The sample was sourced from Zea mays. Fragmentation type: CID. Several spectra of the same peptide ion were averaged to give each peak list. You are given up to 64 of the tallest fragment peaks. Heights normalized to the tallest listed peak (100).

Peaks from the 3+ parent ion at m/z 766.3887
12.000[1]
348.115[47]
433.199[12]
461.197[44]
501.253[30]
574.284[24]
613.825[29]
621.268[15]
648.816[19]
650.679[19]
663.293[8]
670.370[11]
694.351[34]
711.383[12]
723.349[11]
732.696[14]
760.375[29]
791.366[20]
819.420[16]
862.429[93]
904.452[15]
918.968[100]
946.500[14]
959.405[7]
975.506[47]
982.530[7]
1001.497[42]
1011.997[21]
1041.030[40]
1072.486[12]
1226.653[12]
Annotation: 348.115 -> b3 | 433.199 -> a4 | 461.197 -> b4 | 501.253 -> y9++ | 574.284 -> b5 | 613.825 -> y11++ | 621.268 -> y5 | 648.816 -> b11++ | 650.679 -> y17+++ | 670.370 -> y12++ | 694.351 -> y18+++ | 732.696 -> y19+++ | 760.375 -> precursor-H2O+++ | 791.366 -> y7 | 862.429 -> y15++ | 904.452 -> y8 | 918.968 -> y16++ | 975.506 -> y17++ | 1001.497 -> y9 | 1041.030 -> y18++ | 1226.653 -> y11
Peptide call: TDMLLSC[Carbamidomethyl]HLPKPLAVSEEEK
Probability correct: 99%
Other contenders: none in contention